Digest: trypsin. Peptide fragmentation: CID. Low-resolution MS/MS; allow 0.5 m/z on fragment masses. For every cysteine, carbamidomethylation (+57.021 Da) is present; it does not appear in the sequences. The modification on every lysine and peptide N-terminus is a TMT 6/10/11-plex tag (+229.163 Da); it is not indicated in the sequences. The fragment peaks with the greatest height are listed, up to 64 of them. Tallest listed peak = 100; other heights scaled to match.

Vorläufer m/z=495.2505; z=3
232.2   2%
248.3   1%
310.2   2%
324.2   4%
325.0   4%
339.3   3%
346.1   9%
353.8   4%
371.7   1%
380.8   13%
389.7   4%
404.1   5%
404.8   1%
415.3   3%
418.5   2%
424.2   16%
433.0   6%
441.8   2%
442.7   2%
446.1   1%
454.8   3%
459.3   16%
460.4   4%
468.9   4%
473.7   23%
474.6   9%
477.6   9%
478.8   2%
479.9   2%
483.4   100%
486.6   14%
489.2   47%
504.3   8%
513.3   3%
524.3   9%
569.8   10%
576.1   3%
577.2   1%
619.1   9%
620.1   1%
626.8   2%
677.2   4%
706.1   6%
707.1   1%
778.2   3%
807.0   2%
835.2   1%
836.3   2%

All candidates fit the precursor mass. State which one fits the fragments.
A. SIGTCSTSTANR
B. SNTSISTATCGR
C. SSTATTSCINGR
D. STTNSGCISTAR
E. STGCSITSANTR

Candidate C: SSTATTSCINGR. Matching b and y ions: 2 for A, 3 for B, 13 for C, 4 for D and 4 for E.

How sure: firm
Fragment matches: [(346.1, "y_3"), (459.3, "y_4"), (619.1, "y_5"), (310.2, "y_5++"), (706.1, "y_6"), (353.8, "y_6++"), (454.8, "y_8++"), (576.1, "b_4"), (677.2, "b_5"), (778.2, "b_6"), (389.7, "b_6++"), (513.3, "b_8++"), (569.8, "b_9++"), (380.8, "b_6-H2O++"), (424.2, "b_7-H2O++"), (504.3, "b_8-H2O++"), (489.2, "precursor-H2O+++"), (460.4, "y_4 isotope"), (577.2, "b_4 isotope"), (620.1, "y_5 isotope"), (707.1, "y_6 isotope")]